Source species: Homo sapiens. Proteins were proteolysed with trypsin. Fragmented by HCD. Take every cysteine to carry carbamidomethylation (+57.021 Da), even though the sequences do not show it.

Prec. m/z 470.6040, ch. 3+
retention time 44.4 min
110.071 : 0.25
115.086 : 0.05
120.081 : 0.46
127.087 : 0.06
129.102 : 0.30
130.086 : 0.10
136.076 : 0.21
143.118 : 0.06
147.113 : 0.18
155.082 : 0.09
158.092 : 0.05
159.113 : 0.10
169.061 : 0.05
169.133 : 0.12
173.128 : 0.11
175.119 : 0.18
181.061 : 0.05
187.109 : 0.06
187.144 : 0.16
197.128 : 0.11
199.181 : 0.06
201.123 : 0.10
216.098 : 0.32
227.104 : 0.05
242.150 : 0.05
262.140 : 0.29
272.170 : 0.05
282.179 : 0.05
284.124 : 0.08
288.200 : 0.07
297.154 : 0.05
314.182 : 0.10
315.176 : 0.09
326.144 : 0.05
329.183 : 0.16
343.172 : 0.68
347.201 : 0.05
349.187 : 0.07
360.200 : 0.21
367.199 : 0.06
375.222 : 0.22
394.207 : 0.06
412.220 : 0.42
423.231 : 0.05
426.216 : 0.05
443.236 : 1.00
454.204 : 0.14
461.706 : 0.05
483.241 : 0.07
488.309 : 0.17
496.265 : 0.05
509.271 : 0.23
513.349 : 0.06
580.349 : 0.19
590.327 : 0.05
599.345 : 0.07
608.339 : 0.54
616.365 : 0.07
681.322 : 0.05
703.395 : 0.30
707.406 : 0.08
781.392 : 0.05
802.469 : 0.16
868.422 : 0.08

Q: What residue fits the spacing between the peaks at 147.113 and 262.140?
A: The distance between the peaks is 115.027, which fits the residue mass of aspartate (D), 115.027.

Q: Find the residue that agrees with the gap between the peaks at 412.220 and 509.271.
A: It works out to 97.051, which fits proline (P) (residue mass 97.053).

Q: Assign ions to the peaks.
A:
- 147.11: y1+
- 262.14: y2+
- 375.22: y3+
- 488.31: y4+
- 616.37: y5+
- 703.40: y6+
- 802.47: y7+
- 412.22: b4+
- 509.27: b5+
- 608.34: b6+
- 707.41: b7+
- 129.10: y1-H2O+
- 130.09: y1-NH3+
- 599.35: y5-NH3+
- 394.21: b4-H2O+
- 590.33: b6-H2O+
- 284.12: int. GPE
- 329.18: int. SQI

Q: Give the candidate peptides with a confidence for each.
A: KGPEPVVSQIIDK (confidence 0.99)

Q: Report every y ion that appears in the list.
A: y1, y2, y3, y4, y5, y6 and y7.

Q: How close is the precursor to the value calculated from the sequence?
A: The computed m/z is 470.6048; the error is therefore -1.7 ppm.